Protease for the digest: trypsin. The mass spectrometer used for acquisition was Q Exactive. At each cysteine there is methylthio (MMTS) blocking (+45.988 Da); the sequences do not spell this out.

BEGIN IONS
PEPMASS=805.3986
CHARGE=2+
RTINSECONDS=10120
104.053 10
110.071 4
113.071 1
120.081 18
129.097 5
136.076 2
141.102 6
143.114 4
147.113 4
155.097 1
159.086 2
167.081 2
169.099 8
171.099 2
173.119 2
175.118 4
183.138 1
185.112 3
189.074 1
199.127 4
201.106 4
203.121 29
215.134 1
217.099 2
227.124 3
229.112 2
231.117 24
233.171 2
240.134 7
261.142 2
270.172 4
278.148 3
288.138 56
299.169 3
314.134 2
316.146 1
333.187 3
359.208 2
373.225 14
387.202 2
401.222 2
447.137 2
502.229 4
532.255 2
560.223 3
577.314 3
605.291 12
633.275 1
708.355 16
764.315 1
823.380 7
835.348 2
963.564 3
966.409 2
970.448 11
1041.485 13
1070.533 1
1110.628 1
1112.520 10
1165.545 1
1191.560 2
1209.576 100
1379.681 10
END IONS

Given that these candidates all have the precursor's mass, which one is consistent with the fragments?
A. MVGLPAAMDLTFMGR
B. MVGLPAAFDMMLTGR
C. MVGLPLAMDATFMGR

Answer B: MVGLPAAFDMMLTGR. b and y ions matched in the spectrum: 10 for A, 14 for B and 8 for C.

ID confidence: almost certain
Fragment ions:
ion	m/z
y11	1209.576
b3	288.138
a2	203.121
b2	231.117
imm(F)	120.081
y6	708.355
a4	373.225
y9	1041.485
y11^2	605.291
y8	970.448
imm(M)	104.053
y10	1112.520
y13	1379.681
PA internal	169.099
y7	823.380
PAA internal	240.134
PA-28 internal	141.102
PAAFD internal	502.229
y1	175.118
y3	333.187
y5	577.314
y11-18	1191.560
b4	401.222
PAAF internal	387.202